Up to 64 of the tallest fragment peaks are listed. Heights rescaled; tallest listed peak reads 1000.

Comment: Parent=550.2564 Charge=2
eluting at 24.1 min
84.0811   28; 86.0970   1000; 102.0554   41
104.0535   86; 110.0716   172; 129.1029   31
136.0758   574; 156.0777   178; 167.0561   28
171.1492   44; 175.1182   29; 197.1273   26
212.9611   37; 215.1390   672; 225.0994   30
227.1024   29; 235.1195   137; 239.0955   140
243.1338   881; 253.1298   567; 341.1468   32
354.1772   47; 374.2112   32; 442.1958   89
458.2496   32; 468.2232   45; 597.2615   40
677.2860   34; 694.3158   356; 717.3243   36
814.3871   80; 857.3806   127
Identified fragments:
- y1 +H, 156.0777
- y2 +P, 253.1298
- y3 +T, 354.1772
- y4 +N, 468.2232
- y5 +E, 597.2615
- y6 +P, 694.3158
- y7 +Y, 857.3806
- b2 +IE, 243.1338
- y2-18, 235.1195
- y6-17, 677.2860
- a2, 215.1390
- int PE, 227.1024
- int PEN, 341.1468
- int PENT, 442.1958
- immonium L/I, 86.0970
- immonium E, 102.0554
- immonium H, 110.0716
- immonium Y, 136.0758
ID: IEYPENTPH (prob. 99%)
Chemical formula: C49H70N12O17
Calculated mass: 1098.4982 Da
Precursor error: +0.1 ppm
Backbone bonds with an ion: 7 of 8
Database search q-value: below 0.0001
Neutral mass: 1098.498 Da
Residues whose order the peaks leave open: I1-E2

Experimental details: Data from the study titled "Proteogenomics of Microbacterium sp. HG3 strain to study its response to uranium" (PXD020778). Organism of origin: Microbacterium sp. Recorded for this sample: strain: HG3. The sample was digested using trypsin. Run on Q Exactive HF.